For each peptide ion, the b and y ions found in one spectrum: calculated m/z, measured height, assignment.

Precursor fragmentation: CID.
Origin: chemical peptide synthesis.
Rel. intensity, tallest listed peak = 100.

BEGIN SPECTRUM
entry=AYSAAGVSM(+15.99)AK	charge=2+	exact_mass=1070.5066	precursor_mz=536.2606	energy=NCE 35
218.150[6.0] = y2
235.108[17.9] = b2
276.147[0.9] = y5 2+
322.140[11.8] = b3
340.176[3.9] = y7 2+
365.185[20.1] = y3
393.177[9.6] = b4
419.210[16.2] = y9 2+
452.217[63.6] = y4
464.214[37.6] = b5
500.742[15.8] = y10 2+
521.235[19.9] = b6
551.286[18.2] = y5
608.307[100.0] = y6
620.304[35.4] = b7
679.344[56.8] = y7
707.336[13.4] = b8
750.381[21.8] = y8
837.413[79.8] = y9
854.371[9.4] = b9
925.408[8.5] = b10
1000.477[1.1] = y10
END SPECTRUM

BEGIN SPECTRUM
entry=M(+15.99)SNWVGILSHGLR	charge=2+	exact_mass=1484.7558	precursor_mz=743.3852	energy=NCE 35
235.075[3.6] = b2
288.203[3.0] = y2
341.703[0.7] = y6 2+
345.224[15.2] = y3
349.118[8.0] = b3
398.245[1.9] = y7 2+
426.756[5.1] = y8 2+
476.290[2.5] = y9 2+
482.283[19.5] = y4
535.197[23.8] = b4
569.315[54.2] = y5
569.330[54.2] = y10 2+
571.277[5.8] = b10 2+
626.352[14.0] = y11 2+
634.265[14.3] = b5
656.329[12.8] = b12 2+
682.399[52.9] = y6
691.287[4.4] = b6
795.484[16.0] = y7
804.371[3.8] = b7
852.505[100.0] = y8
917.455[5.5] = b8
951.573[41.7] = y9
1004.487[9.2] = b9
1137.653[13.9] = y10
1141.546[6.8] = b10
1198.567[2.8] = b11
1251.696[1.4] = y11
1311.651[8.7] = b12
1338.728[7.5] = y12
END SPECTRUM

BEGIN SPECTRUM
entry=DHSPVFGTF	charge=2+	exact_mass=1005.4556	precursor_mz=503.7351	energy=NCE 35
166.086[47.1] = y1
253.093[3.1] = b2
267.134[15.8] = y2
324.155[29.4] = y3
340.125[2.7] = b3
342.161[0.9] = b6 2+
370.672[1.8] = b7 2+
421.196[100.0] = b8 2+
437.178[1.1] = b4
446.222[0.4] = y8 2+
471.224[77.6] = y4
536.246[95.6] = b5
570.292[0.8] = y5
667.345[1.3] = y6
683.315[57.8] = b6
740.336[20.3] = b7
754.377[5.7] = y7
841.384[96.4] = b8
END SPECTRUM

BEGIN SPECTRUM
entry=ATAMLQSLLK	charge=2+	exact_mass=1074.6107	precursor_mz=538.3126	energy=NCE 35
173.092[14.6] = b2
244.129[13.3] = b3
260.197[29.3] = y2
351.231[1.1] = y6 2+
373.281[12.2] = y3
375.170[20.8] = b4
416.752[2.0] = y7 2+
452.270[65.9] = y8 2+
460.313[72.5] = y4
488.254[43.8] = b5
502.794[19.4] = y9 2+
588.372[86.6] = y5
616.312[26.4] = b6
701.456[100.0] = y6
703.344[5.9] = b7
816.428[19.6] = b8
832.496[57.9] = y7
903.533[97.3] = y8
929.512[27.9] = b9
1004.581[0.3] = y9
END SPECTRUM